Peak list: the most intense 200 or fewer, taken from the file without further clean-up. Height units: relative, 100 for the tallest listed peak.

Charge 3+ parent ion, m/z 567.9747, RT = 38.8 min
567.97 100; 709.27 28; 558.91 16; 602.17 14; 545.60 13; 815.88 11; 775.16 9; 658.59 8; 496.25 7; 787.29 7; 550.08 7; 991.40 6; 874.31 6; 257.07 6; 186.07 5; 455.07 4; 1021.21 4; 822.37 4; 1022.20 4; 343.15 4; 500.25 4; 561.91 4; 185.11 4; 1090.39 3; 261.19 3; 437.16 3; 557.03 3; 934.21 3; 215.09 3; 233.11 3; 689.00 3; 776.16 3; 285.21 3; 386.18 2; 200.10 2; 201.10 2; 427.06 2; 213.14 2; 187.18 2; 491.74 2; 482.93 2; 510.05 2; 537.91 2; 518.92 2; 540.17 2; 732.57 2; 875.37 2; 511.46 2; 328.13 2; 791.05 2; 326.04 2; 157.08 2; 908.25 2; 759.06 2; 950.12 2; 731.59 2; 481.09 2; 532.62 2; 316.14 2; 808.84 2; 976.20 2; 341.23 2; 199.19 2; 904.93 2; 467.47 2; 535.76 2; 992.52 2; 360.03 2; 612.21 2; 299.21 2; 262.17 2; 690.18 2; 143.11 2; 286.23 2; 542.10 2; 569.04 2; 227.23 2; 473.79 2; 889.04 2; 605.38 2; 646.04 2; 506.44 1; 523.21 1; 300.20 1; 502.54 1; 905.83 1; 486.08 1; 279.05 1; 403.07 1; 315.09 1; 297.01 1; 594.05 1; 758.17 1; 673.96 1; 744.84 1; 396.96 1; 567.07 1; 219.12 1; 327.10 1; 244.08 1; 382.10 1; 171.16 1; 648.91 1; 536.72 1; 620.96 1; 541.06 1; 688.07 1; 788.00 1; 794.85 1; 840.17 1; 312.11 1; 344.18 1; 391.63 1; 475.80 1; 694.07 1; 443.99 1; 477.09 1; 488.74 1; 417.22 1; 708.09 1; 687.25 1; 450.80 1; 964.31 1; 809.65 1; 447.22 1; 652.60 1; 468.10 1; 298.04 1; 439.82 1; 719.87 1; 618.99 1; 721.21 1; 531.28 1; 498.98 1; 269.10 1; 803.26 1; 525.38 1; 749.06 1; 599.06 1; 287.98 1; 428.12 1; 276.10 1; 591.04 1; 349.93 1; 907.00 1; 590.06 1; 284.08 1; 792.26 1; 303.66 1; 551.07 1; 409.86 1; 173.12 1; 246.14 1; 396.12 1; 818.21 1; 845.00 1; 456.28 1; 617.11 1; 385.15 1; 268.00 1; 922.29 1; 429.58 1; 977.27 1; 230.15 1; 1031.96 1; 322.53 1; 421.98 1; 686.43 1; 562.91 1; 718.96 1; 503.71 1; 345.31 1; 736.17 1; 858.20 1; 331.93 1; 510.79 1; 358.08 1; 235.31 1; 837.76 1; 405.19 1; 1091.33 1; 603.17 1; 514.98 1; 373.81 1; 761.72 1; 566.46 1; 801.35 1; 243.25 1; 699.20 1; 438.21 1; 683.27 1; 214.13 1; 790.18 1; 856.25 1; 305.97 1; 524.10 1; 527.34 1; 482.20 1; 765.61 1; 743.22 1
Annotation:
934.21	y8
991.40	y9 +G
496.25	y9^2
1090.39	y10 +V
545.60	y10^2
602.17	y11^2 +L
709.27	y13^2 +TL
787.29	y15^2 +GV
815.88	y16^2 +G
186.07	b3 +AGG
386.18	b5 +VT
257.07	a4
561.91	precursor-H2O^3
992.52	y9 isotope
1091.33	y10 isotope
Sequence: AGGVTLLVGSDDTNVRK
ID confidence: 0.99
Could also be: none
Formula: C71H124N22O26
Mass error: -2.0 ppm
Matched intensity: 21%
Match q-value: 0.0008
Measured neutral mass: 1700.902 Da

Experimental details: The proteins were cleaved with trypsin. Acquisition: HCD on Orbitrap Fusion Lumos. Fragments were measured at unit resolution, so match them within 0.5 m/z.